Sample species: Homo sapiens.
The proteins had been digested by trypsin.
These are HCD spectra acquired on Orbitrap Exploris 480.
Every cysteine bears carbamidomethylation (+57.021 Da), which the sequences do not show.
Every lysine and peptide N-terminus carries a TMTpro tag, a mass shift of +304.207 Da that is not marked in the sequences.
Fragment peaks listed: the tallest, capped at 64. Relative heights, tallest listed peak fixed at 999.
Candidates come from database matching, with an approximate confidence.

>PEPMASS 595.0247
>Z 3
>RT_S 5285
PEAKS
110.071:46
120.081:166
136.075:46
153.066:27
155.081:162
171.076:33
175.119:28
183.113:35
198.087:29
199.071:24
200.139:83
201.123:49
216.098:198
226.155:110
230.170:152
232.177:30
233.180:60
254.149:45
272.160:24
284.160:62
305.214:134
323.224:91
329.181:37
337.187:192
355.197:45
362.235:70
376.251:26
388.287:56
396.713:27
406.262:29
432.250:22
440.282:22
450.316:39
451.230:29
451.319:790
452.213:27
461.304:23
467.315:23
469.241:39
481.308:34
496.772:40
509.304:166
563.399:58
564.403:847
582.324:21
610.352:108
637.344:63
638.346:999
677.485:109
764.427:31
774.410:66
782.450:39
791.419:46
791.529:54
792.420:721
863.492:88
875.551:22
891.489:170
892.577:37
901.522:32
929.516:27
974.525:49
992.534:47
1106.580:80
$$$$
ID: GFEPGVTNILK
Probability: 99%
Modified residues: only the fixed ones
Elemental formula: C70[13C]14H137N15[15N]4O22
Precursor mass error: -0.8 ppm
Share of listed intensity explained: 77%
Protein match: Periostin (POSTN, Q15063)
Taxon: Homo sapiens
Observed mass: 1782.052 Da
What each peak is:
120.081: imm F
155.081: internal-PG
183.113: internal-VT-H2O
198.087: internal-TN-H2O
201.123: internal-VT
216.098: internal-TN
254.149: internal-PGV
305.214: intact tag
329.181: internal-TNI
355.197: internal-PGVT
362.235: b1
451.319: y1
469.241: internal-PGVTN
481.308: a2
509.304: b2
564.403: y2
582.324: internal-PGVTNI
610.352: a3
638.346: b3
677.485: y3
764.427: a5
774.410: b5-H2O
791.529: y4
792.420: b5
863.492: a6
875.551: y5-NH3
891.489: b6
892.577: y5
974.525: b7-H2O
992.534: b7
1106.580: b8